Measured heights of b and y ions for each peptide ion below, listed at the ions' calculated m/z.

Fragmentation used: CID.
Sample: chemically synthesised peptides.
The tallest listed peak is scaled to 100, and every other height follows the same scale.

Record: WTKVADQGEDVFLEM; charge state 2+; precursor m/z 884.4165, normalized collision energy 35
279.10 8 y2
288.13 4 b2
392.18 7 y3
416.23 5 b3
443.72 3 b8 2+
508.25 2 b9 2+
515.30 13 b4
539.25 19 y4
565.76 5 b10 2+
586.33 20 b5
615.29 4 b11 2+
638.32 33 y5
688.83 10 b12 2+
701.36 48 b6
740.85 11 y13 2+
745.37 36 b13 2+
753.35 19 y6
791.38 8 y14 2+
809.89 100 b14 2+
829.42 35 b7
939.41 15 y8
1015.48 23 b9
1067.47 29 y9
1130.51 18 b10
1182.50 14 y10
1229.58 76 b11
1253.54 9 y11
1352.60 7 y12
1376.65 52 b12
1480.70 6 y13
1489.73 49 b13

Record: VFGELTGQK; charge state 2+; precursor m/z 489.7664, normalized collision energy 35
247.14 26 b2
304.17 4 b3
332.19 7 y3
433.24 15 y4
440.23 11 y8 2+
546.32 13 y5
647.34 2 b6
675.37 5 y6
704.36 1 b7
732.39 100 y7
832.42 3 b8
879.46 8 y8

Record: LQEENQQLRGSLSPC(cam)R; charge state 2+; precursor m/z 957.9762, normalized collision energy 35
371.19 2 b3
432.20 19 y3
466.74 4 y8 2+
519.23 23 y4
570.29 6 b9 2+
587.31 6 y10 2+
598.80 4 b10 2+
614.28 6 b5
632.32 17 y5
651.34 21 y11 2+
708.36 58 y12 2+
719.35 15 y6
742.34 15 b6
772.88 100 y13 2+
776.37 81 y7
790.90 4 b14 2+
837.40 10 y14 2+
870.40 10 b7
901.43 10 y15 2+
932.47 23 y8
983.48 2 b8
1045.56 2 y9
1139.58 40 b9
1196.60 13 b10
1283.63 10 b11
1301.67 2 y11
1396.72 21 b12
1415.72 4 y12
1483.75 29 b13
1740.83 13 b15